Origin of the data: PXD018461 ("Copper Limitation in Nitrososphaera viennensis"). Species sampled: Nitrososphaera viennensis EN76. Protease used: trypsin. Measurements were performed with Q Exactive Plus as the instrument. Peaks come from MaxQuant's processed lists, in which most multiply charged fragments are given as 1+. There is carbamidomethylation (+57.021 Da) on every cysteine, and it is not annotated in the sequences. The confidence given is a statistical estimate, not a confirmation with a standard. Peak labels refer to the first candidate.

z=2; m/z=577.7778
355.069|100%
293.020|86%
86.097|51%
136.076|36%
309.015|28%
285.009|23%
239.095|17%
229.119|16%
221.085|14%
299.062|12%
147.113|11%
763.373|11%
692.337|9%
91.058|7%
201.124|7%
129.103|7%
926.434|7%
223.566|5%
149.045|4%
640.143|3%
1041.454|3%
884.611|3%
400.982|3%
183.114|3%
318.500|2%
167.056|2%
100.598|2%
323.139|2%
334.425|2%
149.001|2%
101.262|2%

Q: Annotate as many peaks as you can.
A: 147.113: y1 +K, 692.337: y6, 763.373: y7 +A, 926.434: y8 +Y, 1041.454: y9 +D, 229.119: b2 +ID, 129.103: y1-H2O, 201.124: a2, 86.097: immonium L/I, 136.076: immonium Y

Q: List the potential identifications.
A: IDYASSHYAK
Certainty: 0.99

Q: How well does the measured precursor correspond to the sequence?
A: m/z calculated: 577.7775. Resulting error: +0.6 ppm.

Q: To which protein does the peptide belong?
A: Roadblock/LAMTOR2 domain-containing protein (NVIE_016030, A0A060HKV5), residues 75 to 84.